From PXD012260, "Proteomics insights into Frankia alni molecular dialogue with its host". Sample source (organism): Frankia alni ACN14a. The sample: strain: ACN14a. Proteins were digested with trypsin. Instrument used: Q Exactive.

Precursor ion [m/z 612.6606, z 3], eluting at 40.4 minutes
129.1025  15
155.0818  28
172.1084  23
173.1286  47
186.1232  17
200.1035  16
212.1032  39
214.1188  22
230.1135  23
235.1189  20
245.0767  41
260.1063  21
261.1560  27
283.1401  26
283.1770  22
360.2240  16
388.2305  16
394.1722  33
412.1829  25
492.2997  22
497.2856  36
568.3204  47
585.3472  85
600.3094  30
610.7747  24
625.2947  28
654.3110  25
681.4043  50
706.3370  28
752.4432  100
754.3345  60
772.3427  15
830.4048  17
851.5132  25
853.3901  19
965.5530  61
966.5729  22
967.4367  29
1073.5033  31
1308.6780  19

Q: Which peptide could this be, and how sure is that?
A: QAGATVDEVNVALAHVNK, 0.99

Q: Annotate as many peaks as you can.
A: y7 752.44, y9 965.55, b8-H2O 754.33, y6 681.40, y5 568.32, internal DE 245.08, internal GAT-H2O 212.10, y4 497.29, b10-H2O 967.44, b7-H2O 625.29, y2 261.16, y8 851.51, b5-NH3 412.18, a2 172.11, internal GAT 230.11, internal VN 214.12, y12 1308.68, internal VN-CO 186.12, b2 200.10, y3 360.22, y1-H2O 129.10, b8 772.34

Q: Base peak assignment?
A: At m/z 752.4432 the ion is y7, which denotes the last 7 residues (ALAHVNK), charge 1+.

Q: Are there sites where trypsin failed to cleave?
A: There are none.